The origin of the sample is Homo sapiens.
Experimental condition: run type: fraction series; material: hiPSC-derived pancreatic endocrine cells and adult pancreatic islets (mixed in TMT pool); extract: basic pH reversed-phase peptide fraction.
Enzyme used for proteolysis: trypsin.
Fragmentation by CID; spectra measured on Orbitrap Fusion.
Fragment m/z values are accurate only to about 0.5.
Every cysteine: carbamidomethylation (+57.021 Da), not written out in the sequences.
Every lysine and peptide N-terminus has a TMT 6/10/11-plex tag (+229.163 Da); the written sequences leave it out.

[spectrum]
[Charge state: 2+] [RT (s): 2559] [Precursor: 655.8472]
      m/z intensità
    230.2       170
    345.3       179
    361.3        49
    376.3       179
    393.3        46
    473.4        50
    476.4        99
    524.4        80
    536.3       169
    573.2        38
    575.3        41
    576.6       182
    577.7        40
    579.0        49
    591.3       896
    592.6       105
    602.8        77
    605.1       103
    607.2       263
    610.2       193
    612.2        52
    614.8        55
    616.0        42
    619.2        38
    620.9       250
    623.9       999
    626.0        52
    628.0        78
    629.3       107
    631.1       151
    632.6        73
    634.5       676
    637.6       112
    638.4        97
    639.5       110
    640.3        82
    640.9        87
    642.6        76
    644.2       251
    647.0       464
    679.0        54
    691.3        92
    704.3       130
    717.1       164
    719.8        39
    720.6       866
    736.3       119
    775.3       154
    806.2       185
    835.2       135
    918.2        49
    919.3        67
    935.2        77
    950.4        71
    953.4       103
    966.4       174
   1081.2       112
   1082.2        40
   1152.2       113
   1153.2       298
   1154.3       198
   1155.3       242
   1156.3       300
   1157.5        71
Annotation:
y1 +K 376.3
y2 +C 536.3
y3 +A 607.2
y4 +L 720.6
y5 +D 835.2
y6 +M 966.4
b1 +D 345.3
b2 +M 476.4
b3 +D 591.3
b4 +L 704.3
b5 +A 775.3
b3-H2O 573.2
parent-H2O++ 647.0
Peptide call: DMDLACK, 0.99
Molecular formula: C49[13C]8H97N11[15N]2O17S2
Error: +1.7 ppm
Share of listed intensity explained: 35%
Cleavages seen: 6 of 6
Protein match: Cytochrome c oxidase assembly factor 7 (COA7, Q96BR5)
Measured neutral mass: 1309.680 Da